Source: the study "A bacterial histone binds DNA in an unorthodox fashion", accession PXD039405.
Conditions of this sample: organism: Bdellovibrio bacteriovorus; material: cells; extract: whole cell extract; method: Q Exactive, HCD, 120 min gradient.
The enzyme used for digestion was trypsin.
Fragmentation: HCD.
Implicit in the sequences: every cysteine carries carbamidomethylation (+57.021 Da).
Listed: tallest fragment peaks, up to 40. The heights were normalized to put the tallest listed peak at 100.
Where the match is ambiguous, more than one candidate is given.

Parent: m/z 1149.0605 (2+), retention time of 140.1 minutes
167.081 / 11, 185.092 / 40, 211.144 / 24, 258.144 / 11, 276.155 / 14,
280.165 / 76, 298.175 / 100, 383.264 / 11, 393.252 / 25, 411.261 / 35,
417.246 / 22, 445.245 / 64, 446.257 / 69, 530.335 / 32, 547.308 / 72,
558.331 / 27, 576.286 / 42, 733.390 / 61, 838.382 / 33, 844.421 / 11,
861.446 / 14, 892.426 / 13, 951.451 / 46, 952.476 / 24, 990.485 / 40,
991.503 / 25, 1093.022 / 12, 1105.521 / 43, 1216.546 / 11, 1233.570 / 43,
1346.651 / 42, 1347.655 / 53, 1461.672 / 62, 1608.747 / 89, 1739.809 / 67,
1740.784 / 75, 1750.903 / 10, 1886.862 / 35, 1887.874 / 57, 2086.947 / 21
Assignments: 276.155 [y2], 446.257 [y4], 547.308 [y5], 733.390 [y6], 861.446 [y7], 990.485 [y8], 1105.521 [y9], 1233.570 [y10], 1346.651 [y11], 1461.672 [y12], 1608.747 [y13], 1739.809 [y14], 1886.862 [y15], 2086.947 [y17], 211.144 [b2], 298.175 [b3], 411.261 [b4], 558.331 [b5], 951.451 [b8], 258.144 [y2-H2O], 844.421 [y7-NH3], 1216.546 [y10-NH3], 280.165 [b3-H2O], 393.252 [b4-H2O], 383.264 [a4], 530.335 [a5], 167.081 [int. PS-H2O], 185.092 [int. PS], 445.245 [int. PSLF], 576.286 [int. PSLFM], 1347.655 [y11 isotope], 1887.874 [y15 isotope]
First choice: IPSLFMFDIQDEQWTGLEK (99%)
Modifications: none
Elemental formula: C106H157N23O32S
Theoretical neutral mass: 2296.1086 Da
Matched intensity: 86%
Backbone bonds with an ion: 15 of 18
Taxon: Bdellovibrio bacteriovorus
Order not fixed by the main ion series: I1-P2, G16-L17, E18-K19